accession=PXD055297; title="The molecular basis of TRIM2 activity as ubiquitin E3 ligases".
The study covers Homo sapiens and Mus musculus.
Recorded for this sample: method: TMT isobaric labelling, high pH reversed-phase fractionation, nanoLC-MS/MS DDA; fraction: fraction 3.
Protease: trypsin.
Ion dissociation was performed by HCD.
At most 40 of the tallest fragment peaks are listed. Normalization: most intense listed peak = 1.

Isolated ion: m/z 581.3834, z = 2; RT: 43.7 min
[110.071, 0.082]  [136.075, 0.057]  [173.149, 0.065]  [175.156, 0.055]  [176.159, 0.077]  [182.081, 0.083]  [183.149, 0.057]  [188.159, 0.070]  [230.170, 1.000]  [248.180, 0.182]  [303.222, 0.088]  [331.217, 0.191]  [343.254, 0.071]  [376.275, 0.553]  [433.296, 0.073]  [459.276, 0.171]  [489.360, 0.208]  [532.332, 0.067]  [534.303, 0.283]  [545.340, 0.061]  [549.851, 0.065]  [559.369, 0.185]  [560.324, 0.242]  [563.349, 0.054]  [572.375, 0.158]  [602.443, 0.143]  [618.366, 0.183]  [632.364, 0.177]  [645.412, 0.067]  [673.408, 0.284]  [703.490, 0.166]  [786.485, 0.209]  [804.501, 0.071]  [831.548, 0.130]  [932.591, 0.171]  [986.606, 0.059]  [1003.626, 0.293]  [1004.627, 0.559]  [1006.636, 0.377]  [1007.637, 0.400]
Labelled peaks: 376.275 (y(1) +K(tmt)), 489.360 (y(2) +L), 602.443 (y(3) +I), 831.548 (y(6) +GTA), 331.217 (b(1) +(tmt)-T), 560.324 (b(4) +GTA), 673.408 (b(5) +I), 786.485 (b(6) +L), 303.222 (a(1)), 532.332 (a(4)), 645.412 (a(5)), 572.375 (precursor-H2O^2), 230.170 (intact tag)
Match: (tmt)-TGTAILK(tmt)
Confidence: moderate
Close rivals: (tmt)-TGATILK(tmt), very weak
These differ by one swap of neighbours.
Neutral mass: 1160.752 Da